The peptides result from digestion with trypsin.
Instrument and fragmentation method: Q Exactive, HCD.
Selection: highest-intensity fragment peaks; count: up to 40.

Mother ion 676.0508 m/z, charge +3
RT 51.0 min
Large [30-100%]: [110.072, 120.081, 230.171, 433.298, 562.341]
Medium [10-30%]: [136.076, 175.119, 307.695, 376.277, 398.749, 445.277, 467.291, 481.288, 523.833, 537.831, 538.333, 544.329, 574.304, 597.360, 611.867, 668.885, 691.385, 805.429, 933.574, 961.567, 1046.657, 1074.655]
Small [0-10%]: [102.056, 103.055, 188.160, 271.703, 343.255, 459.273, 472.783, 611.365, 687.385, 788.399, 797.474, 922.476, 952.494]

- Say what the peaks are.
  102.056,imm E
120.081,imm F
230.171,cleaved tag
307.695,b3++
343.255,b1+
376.277,y1+
398.749,b5-H2O++
433.298,y2+
481.288,b6++
537.831,b7++
538.333,b7++ isotope
544.329,y3-H2O+
562.341,y3+
597.360,b3-NH3+
611.365,b8++
611.867,b8++ isotope
691.385,y4+
788.399,y5-NH3+
797.474,b5-NH3+
805.429,y5+
933.574,a6+
952.494,y6+
961.567,b6+
1046.657,a7+
1074.655,b7+

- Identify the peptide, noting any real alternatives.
  (tmt)-IRDVTFLFNEEGK(tmt) - high, 99%

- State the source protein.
  E3 ubiquitin-protein ligase UBR4 (Ubr4, A2AN08), residues 2044 to 2056.

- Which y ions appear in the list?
  y1, y2, y3, y4, y5 and y6.

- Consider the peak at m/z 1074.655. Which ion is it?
  Identity of m/z 1074.655: b7+ - the first 7 residues (IRDVTFL), charge 1+.

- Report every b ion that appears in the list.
  b1, b3, b6, b7 and b8.